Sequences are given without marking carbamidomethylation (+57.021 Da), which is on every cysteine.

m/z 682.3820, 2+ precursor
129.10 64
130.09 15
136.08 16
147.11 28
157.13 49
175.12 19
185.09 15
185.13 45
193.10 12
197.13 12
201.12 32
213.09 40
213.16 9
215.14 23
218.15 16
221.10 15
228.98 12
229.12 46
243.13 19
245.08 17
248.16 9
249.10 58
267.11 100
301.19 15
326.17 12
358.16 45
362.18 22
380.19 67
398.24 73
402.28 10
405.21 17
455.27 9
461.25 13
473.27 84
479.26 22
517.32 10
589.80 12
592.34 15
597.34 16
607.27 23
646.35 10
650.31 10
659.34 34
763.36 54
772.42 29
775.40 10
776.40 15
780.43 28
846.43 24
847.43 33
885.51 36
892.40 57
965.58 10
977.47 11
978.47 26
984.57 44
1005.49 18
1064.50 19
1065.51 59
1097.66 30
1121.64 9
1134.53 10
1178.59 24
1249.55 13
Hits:
1. EHIVLIGEPGTAK 75%
Interpreted peaks:
  129.10 y1-H2O
  130.09 y1-NH3
  147.11 y1
  201.12 y2-NH3
  218.15 y2
  249.10 b2-H2O
  267.11 b2
  301.19 y3-H2O
  362.18 b3-H2O
  380.19 b3
  461.25 b4-H2O
  473.27 y5
  479.26 b4
  592.34 b5
  659.34 y7
  772.42 y8
  885.51 y9
  984.57 y10
  1097.66 y11
Probably mixed in: IDEIEGVSDTER/2 at m/z 681.82, with y1 175.12, b2 229.12, b3 358.16, y3 405.21, y5 607.27, y7 763.36, y8 892.40, y9 1005.49, y10 1134.53, y11 1249.55

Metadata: Experimental condition: organism: Metallosphaera javensis; material: whole cells; treatment: none (host monoculture). Proteins were digested with trypsin. Precursors were fragmented using HCD; instrument: Orbitrap Exploris 480.